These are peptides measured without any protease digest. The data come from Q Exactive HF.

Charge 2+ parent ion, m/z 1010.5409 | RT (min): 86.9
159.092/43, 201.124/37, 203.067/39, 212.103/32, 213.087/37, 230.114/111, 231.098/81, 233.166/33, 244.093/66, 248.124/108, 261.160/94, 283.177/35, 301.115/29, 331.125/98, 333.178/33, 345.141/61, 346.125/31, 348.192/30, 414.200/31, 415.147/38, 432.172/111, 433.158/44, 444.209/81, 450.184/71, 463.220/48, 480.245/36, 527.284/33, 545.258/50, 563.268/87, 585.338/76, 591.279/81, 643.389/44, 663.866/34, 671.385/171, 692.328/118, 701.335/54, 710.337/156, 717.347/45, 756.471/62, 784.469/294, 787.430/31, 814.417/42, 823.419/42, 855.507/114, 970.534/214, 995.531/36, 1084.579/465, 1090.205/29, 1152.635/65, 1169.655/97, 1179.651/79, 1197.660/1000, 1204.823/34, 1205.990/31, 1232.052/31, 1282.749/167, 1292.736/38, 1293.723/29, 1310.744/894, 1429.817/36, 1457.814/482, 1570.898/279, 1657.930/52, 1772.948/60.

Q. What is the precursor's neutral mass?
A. The calculation (m/z − 1.00728) × 2 returns 2019.067 Da.

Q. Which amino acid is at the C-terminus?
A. The residue is threonine (T).

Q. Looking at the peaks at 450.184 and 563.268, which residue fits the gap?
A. The observed gap, 113.084, agrees with the residue mass of leucine or isoleucine (L/I), 113.084.

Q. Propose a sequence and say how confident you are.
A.
* RQATTIIADNIIFLSDQT [0.99]

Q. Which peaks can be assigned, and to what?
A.
y2	248.124
y4	450.184
y5	563.268
y6	710.337
y7	823.419
b6	671.385
b7	784.469
b8	855.507
b9	970.534
b10	1084.579
b11	1197.660
b12	1310.744
b13	1457.814
b14	1570.898
b15	1657.930
b16	1772.948
y2-H2O	230.114
y2-NH3	231.098
y3-H2O	345.141
y3-NH3	346.125
y4-H2O	432.172
y4-NH3	433.158
y5-H2O	545.258
y6-H2O	692.328
b11-H2O	1179.651
b12-H2O	1292.736
b12-NH3	1293.723
a6	643.389
a7	756.471
a12	1282.749
a13	1429.817
internal-LS	201.124
internal-SD	203.067
internal-IF-CO	233.166
internal-DQ	244.093
internal-IF	261.160
internal-ADN	301.115
internal-SDQ	331.125
internal-FLS	348.192
internal-IADN	414.200
internal-LSDQ	444.209
internal-FLSD	463.220

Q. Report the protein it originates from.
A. Single-stranded DNA-binding protein, mitochondrial (SSBP1, Q04837), residues 127 to 144.